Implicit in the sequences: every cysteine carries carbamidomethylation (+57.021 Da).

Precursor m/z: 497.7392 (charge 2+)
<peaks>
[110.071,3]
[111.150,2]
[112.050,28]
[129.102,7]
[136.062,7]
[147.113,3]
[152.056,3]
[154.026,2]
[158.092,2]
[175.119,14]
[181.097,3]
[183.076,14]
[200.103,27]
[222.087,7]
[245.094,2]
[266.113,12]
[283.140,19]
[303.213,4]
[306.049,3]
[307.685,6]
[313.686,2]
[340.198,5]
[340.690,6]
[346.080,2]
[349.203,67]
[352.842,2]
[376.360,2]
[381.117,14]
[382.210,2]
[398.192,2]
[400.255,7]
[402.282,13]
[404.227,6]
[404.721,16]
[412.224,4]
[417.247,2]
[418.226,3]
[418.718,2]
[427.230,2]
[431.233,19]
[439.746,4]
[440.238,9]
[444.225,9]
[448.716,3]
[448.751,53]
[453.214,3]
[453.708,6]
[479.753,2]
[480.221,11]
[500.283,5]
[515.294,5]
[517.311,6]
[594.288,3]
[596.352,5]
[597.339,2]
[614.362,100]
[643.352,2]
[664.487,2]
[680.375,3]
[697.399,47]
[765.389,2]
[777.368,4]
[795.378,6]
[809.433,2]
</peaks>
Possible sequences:
  AQT[Phospho]PDVKR - 99%
Molecular formula: C38H68N13O16P; Calculated monoisotopic mass: 993.4645 Da; Precursor error: -0.6 ppm; Bonds covered: 6 of 7; Observed mass: 993.464 Da; Stretches of unproven order: A1-Q2
Fragment annotation: y1-17 at 158.09 | y1 at 175.12 | b2-17 at 183.08 | b2 at 200.10 | b3-98 at 283.14 | y2 at 303.21 | y5^2+ at 307.69 | y6-98^2+ at 349.20 | b3 at 381.12 | y6^2+ at 398.19 | y3 at 402.28 | precursor-98^2+ at 448.75 | y7-18^2+ at 453.21 | y7-17^2+ at 453.71 | y4-17 at 500.28 | y4 at 517.31 | b6-98 at 594.29 | y5-18 at 596.35 | y5-17 at 597.34 | y5 at 614.36 | y6-98 at 697.40 | y6-18 at 777.37 | y6 at 795.38

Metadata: Species listed for the study: Saccharomyces cerevisiae and Homo sapiens. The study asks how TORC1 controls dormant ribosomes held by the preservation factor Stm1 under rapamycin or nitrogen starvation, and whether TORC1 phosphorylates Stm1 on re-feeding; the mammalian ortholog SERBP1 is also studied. The mass spectrometer was Orbitrap Fusion Lumos.